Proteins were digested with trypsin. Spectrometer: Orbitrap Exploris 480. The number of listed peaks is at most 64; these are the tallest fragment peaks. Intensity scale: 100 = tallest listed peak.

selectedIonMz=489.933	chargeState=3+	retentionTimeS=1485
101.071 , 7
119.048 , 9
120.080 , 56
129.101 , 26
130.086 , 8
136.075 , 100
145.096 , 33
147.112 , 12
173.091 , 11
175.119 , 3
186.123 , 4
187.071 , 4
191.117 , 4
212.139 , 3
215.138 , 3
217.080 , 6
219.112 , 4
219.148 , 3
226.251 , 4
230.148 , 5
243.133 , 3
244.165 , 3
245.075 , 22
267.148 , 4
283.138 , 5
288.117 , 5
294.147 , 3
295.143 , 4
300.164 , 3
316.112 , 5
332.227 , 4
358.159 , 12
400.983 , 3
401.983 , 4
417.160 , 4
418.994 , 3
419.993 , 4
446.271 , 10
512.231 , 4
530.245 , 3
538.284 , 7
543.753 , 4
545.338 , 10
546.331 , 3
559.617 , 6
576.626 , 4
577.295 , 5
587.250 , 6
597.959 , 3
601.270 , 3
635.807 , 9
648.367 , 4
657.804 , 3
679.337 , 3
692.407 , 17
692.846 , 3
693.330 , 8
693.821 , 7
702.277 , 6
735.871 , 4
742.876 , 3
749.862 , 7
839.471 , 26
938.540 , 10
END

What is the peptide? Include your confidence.
1. TADELVFFVNGKK (prob. 99%)

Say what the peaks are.
* 120.080 = Imm-F
* 145.096 = a2
* 839.471 = y7
* 129.101 = y1-H2O
* 692.407 = y6
* 147.112 = y1
* 358.159 = int DEL
* 173.091 = b2
* 446.271 = y4
* 545.338 = y5
* 938.540 = y8
* 130.086 = y1-NH3
* 316.112 = int ADE
* 288.117 = b3
* 417.160 = b4
* 512.231 = b5-H2O
* 332.227 = y3
* 530.245 = b5
* 300.164 = int NGK

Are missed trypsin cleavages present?
1, after K12.

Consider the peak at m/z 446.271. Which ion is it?
m/z: 446.271 | Ion: y4 | Description: the last 4 residues (NGKK), charge 1+

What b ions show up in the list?
b2, b3, b4 and b5.